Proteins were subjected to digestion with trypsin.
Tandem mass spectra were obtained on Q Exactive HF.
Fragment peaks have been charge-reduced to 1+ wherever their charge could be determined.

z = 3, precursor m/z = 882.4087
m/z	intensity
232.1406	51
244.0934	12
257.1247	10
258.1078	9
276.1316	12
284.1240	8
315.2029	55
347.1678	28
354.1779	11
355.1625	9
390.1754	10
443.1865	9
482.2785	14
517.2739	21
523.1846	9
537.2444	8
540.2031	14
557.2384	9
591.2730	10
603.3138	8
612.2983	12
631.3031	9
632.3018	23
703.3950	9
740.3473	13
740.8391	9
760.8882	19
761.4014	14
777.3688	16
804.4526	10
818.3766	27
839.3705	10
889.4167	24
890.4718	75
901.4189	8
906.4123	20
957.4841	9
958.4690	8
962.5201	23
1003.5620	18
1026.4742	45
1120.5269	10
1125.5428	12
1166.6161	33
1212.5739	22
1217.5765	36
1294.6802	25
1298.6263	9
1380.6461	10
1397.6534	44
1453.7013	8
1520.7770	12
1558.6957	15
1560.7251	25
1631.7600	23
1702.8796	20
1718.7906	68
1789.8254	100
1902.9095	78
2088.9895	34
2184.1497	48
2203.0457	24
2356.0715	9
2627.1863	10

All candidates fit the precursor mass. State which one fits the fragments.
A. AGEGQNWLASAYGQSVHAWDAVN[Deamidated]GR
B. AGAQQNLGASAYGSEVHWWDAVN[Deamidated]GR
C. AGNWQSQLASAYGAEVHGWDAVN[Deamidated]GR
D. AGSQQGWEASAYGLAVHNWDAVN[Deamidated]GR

Selected: A, AGEGQNWLASAYGQSVHAWDAVN[Deamidated]GR. Totals of matched b and y ions: 20 for A, 5 for B, 7 for C and 6 for D.

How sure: 99%
Labelled peaks: {"232.14": "y2+", "244.09": "internal GEG", "258.11": "b3+", "347.17": "y3+", "443.19": "b5+", "517.27": "y5+", "540.20": "b6-NH3+", "557.24": "b6+", "632.30": "y6+", "818.38": "y7+", "839.37": "b8-NH3+", "889.42": "y8+", "1026.47": "y9+", "1125.54": "y10+", "1212.57": "y11+", "1397.65": "y13+", "1560.73": "y14+", "1631.76": "y15+", "1718.79": "y16+", "1789.83": "y17+", "1902.91": "y18+", "2088.99": "y19+", "2203.05": "y20+"}